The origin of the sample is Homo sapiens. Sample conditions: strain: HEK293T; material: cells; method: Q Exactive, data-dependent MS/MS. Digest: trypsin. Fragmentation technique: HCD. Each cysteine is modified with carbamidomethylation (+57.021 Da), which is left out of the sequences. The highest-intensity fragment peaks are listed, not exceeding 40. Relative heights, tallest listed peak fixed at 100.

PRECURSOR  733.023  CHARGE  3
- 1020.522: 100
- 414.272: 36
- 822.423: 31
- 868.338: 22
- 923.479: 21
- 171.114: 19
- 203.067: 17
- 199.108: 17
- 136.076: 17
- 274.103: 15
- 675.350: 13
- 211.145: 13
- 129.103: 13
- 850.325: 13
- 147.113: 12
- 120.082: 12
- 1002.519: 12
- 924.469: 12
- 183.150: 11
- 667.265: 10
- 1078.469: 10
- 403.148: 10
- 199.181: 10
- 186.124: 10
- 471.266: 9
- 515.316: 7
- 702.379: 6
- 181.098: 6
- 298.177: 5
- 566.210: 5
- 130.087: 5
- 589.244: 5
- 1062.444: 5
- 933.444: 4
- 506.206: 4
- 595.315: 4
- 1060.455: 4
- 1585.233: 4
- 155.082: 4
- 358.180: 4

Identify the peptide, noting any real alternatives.
SDAEYTNSPLVPTFCTPGLK (near certain, 99%)

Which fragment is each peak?
y1 = 147.113, y4 = 414.272, y5 = 515.316, y6 = 675.350, y7 = 822.423, y8 = 923.479, y9 = 1020.522, b2 = 203.067, b3 = 274.103, b4 = 403.148, b5 = 566.210, b6 = 667.265, b8 = 868.338, b10 = 1078.469, y1-H2O = 129.103, y1-NH3 = 130.087, y9-H2O = 1002.519, b8-H2O = 850.325, b10-H2O = 1060.455, internal PG = 155.082, internal GL = 171.114, internal PT-H2O = 181.098, internal PL-CO = 183.150, internal PT = 199.108, internal PL = 211.145, internal SPL = 298.177, internal PTFC = 506.206, imm. F = 120.082, imm. Y = 136.076

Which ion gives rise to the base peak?
The annotation at m/z 1020.522 is y9, which stands for the last 9 residues (PTFCTPGLK), charge 1+.

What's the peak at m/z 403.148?
m/z 403.148 = b4; the first 4 residues (SDAE), charge 1+.